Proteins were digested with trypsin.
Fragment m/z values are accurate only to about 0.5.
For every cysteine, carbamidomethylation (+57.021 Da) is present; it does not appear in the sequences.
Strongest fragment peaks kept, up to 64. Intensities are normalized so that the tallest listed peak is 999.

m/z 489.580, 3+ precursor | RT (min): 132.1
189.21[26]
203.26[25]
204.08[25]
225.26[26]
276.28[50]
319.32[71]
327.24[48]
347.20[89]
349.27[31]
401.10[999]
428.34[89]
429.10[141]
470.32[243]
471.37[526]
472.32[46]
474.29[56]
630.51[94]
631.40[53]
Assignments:
401.10	y(3) or b(4)
Call: EAAEKHGLTEPER - 0.60